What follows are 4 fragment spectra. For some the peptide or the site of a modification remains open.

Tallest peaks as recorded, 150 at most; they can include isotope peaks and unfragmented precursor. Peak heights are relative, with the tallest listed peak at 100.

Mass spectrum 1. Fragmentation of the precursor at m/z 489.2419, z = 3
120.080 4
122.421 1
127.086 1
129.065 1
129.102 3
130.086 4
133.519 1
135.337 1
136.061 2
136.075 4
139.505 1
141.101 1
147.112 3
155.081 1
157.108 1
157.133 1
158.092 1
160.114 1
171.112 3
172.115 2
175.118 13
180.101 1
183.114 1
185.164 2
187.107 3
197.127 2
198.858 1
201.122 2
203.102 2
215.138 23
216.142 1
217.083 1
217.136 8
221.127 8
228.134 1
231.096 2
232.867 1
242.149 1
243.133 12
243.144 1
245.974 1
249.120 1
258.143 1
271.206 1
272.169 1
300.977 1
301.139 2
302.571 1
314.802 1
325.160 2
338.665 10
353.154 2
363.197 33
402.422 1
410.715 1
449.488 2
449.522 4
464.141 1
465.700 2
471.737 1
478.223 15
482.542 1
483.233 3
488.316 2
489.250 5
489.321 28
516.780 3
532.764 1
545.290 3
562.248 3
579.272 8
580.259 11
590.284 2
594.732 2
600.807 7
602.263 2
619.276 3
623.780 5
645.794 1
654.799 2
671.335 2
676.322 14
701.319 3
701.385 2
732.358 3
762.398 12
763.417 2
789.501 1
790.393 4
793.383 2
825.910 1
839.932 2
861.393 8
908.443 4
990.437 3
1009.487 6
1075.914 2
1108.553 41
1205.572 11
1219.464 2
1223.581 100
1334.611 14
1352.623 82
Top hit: none found

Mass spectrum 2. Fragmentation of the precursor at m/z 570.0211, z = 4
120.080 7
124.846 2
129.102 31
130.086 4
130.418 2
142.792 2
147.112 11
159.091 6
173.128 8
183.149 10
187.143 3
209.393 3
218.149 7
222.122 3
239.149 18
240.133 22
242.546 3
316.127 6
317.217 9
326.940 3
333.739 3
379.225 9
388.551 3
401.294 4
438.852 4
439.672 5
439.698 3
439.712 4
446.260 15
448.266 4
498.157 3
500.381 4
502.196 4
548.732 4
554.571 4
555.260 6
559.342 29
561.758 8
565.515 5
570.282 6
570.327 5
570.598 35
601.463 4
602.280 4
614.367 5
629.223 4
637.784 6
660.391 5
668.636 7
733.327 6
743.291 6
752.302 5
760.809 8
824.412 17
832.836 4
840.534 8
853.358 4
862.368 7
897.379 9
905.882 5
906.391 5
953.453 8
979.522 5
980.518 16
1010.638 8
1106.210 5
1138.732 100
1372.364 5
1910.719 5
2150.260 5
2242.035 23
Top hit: QKPISEEFDYTSGPTIEVAK with a calcium ion in place of two protons (+37.947 Da) (unlocalised)
Conf.: 0.90
Could also be: none found
Peak labels: 147.112 y1+ | 218.149 y2+ | 317.217 y3+ | 446.260 y4+ | 559.342 y5+ | 660.391 y6+ | 379.225 y7++ | 733.327 y13++ | 862.368 y15++ | 905.882 y16++ | 760.809 b13++ | 129.102 y1-H2O+ | 130.086 y1-NH3+ | 853.358 y15-H2O++ | 897.379 y16-NH3++ | 239.149 b2-H2O+ | 240.133 b2-NH3+ | 120.080 b2-H2O++ | 752.302 b13-NH3++ | 565.515 prec-H2O++++ | 906.391 y16++ M+1

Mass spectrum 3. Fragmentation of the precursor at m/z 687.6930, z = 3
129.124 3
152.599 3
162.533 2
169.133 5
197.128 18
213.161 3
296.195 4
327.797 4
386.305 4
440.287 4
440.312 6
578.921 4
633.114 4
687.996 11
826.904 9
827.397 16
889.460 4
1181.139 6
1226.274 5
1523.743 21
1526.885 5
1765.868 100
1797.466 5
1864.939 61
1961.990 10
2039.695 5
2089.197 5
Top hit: VPVLETPEGPIFESNAIAR with a sodium ion in place of a proton (+21.982 Da); the site is not settled
Conf.: 0.40
Could also be: none found
Peak labels: 1523.743 y14+ | 826.904 y15++ | 1765.868 y16+ | 1864.939 y17+ | 1961.990 y18+ | 197.128 b2+ | 296.195 b3+ | 169.133 a2+ | 213.161 internal VL

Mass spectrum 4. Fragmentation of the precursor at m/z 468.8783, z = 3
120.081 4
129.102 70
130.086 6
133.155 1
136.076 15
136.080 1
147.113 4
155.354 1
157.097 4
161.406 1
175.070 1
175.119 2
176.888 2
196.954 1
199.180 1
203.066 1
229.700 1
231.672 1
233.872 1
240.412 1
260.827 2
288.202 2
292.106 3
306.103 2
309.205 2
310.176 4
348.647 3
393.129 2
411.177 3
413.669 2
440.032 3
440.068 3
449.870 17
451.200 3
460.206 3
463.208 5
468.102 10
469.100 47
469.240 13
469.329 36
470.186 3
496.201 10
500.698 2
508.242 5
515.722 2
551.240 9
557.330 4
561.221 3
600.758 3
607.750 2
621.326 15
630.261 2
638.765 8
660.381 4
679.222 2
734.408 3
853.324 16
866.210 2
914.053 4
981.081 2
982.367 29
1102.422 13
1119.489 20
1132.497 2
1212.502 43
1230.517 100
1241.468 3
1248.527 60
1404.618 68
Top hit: GVEAESIEELYK with a calcium ion in place of two protons (+37.947 Da); the site is not settled
Conf.: 0.90
Could also be: none found
Peak labels: 147.113 y1+ | 310.176 y2+ | 460.206 y7++ | 1119.489 y9+ | 1248.527 y10+ | 449.870 y11+++ | 157.097 b2+ | 853.324 b8+ | 982.367 b9+ | 130.086 y1-NH3+ | 451.200 y7-H2O++ | 515.722 y8-H2O++ | 551.240 y9-H2O++ | 1230.517 y10-H2O+ | 129.102 a2+ | 1404.618 prec+ | 136.076 Y immonium

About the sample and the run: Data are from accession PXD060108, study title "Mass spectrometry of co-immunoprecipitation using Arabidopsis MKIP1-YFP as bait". The sample was taken from Arabidopsis thaliana. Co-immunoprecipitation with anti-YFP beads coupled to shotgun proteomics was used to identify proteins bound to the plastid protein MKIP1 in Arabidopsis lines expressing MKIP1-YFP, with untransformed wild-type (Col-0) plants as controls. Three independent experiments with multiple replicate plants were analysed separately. The proteins were cleaved with trypsin. Recorded on Q Exactive. The peak lists were processed by MaxQuant, which moves fragments of known charge to their 1+ m/z.